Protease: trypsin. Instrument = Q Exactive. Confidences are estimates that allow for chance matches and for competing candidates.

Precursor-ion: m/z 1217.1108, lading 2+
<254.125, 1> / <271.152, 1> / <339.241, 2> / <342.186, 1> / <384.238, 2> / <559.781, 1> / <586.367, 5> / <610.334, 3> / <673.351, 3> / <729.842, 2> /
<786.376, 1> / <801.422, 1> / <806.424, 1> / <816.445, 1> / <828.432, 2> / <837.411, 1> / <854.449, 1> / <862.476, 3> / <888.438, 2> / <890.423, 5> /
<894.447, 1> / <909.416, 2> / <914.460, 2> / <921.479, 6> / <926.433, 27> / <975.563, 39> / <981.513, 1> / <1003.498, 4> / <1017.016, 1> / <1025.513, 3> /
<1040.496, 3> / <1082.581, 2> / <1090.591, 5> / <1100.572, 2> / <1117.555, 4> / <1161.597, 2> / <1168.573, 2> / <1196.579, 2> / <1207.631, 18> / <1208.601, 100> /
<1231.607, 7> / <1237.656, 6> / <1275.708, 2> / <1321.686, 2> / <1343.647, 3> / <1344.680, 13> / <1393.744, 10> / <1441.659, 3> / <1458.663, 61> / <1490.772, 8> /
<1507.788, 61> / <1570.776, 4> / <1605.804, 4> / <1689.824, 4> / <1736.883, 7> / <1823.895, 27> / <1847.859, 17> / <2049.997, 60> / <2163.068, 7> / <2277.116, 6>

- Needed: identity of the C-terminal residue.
  R = arginine.

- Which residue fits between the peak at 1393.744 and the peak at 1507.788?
  The spacing of 114.044 matches asparagine (N), whose residue mass is 114.043.

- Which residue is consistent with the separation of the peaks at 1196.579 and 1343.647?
  The observed gap, 147.068, agrees with the residue mass of phenylalanine (F), 147.068.

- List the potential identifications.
  NRIPESGGDNGVFDIFELIGGAR
Assignment confidence: 99%
Runners-up: none

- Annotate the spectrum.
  {"586.367": "y6", "862.476": "y8", "975.563": "y9", "1090.591": "y10", "1237.656": "y11", "1393.744": "y13", "1507.788": "y14", "1736.883": "y17", "1823.895": "y18", "2049.997": "y20", "1025.513": "y20^2+", "2163.068": "y21", "271.152": "b2", "384.238": "b3", "610.334": "b5", "926.433": "b9", "1040.496": "b10", "1196.579": "b12", "1343.647": "b13", "1458.663": "b14", "729.842": "b14^2+", "786.376": "b15^2+", "1847.859": "b17", "1490.772": "y14-NH3", "1605.804": "y15-NH3", "254.125": "b2-NH3", "909.416": "b9-NH3", "1441.659": "b14-NH3", "1168.573": "a12", "1208.601": "prec-NH3^2+"}

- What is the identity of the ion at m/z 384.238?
  The peak at m/z 384.238 is assigned to b3, which represents the first 3 residues (NRI), charge 1+.

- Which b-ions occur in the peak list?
  b2, b3, b5, b9, b10, b12, b13, b14, b15 and b17.

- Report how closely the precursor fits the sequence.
  Calculation gives m/z 1217.1115, hence an error of -0.6 ppm.

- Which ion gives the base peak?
  m/z 1208.601 is identified as prec-NH3^2+, representing the whole peptide after loss of ammonia.